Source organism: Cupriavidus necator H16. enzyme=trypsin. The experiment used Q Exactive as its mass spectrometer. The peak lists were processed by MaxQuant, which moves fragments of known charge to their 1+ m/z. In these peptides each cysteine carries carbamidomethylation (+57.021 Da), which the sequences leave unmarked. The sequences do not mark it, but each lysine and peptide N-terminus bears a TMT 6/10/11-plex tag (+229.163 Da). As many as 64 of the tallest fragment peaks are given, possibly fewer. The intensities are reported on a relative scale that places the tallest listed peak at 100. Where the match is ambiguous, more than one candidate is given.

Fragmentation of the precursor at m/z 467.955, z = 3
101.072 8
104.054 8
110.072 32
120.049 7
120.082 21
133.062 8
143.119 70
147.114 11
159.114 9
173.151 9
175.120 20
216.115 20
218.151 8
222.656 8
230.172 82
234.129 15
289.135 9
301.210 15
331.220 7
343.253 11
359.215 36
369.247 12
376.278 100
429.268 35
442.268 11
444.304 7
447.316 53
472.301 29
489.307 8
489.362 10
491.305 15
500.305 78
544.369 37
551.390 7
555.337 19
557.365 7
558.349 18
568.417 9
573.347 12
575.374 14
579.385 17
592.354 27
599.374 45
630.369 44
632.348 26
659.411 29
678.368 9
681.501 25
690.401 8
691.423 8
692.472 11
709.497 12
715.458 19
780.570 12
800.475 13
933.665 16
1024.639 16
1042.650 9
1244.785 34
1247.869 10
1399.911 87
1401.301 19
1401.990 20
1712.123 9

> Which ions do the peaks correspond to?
[(101.072, "Imm-Q"), (230.172, "tag ion"), (301.210, "b1"), (376.278, "y1"), (429.268, "b2"), (447.316, "y2"), (500.305, "b3"), (557.365, "y3-H2O"), (558.349, "y3-NH3"), (575.374, "y3"), (599.374, "b4"), (690.401, "y4")]

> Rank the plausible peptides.
AQAVLDQAK (high, 99%)